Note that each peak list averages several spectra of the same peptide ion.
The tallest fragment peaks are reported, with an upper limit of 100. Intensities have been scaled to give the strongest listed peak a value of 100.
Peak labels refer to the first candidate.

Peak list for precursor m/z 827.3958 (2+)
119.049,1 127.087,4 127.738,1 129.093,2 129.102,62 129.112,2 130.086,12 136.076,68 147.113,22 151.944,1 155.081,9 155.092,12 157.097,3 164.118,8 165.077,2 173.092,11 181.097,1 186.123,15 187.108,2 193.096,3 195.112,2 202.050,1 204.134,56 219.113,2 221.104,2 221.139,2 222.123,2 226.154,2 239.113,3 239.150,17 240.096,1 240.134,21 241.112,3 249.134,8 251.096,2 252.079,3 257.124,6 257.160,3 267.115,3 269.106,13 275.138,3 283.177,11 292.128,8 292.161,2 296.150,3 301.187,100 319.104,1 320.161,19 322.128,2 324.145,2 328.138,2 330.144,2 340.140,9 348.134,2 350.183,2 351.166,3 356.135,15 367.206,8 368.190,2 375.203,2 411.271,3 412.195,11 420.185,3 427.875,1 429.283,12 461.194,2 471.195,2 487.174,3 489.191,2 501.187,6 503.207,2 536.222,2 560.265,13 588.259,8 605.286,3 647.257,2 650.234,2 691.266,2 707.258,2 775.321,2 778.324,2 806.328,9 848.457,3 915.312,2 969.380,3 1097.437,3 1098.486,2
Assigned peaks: PG-28 internal 127.087 | a_2 129.102 | y_1-17 130.086 | imm. Y 136.076 | y_1 147.113 | PG internal 155.081 | b_2 157.097 | y_2-18 186.123 | y_2-17 187.108 | y_2 204.134 | KP internal 226.154 | QQ internal 257.124 | QK internal 257.160 | y_3-18 283.177 | YQ internal 292.128 | a_3 292.161 | y_3 301.187 | b_3 320.161 | HW(+15.99) internal 340.140 | y_4-18 411.271 | YQQ internal 420.185 | y_4 429.283 | M(+15.99)HW(+15.99) internal 487.174 | HW(+15.99)Y internal 503.207 | YM(+15.99)HW(+15.99) internal 650.234 | a_6 778.324 | b_6 806.328 | y_7 848.457 | b_7 969.380 | b_8 1097.437
Plausible peptides:
  VGYM(+15.99)HW(+15.99)YQQKPGK 0.60
  VGYM(+15.99)H(+15.99)WYQQKPGK 0.35
  VGYMH(+15.99)W(+15.99)YQQKPGK 0.05
The doubt is over which residue is modified.

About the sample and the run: Fragmentation type: HCD.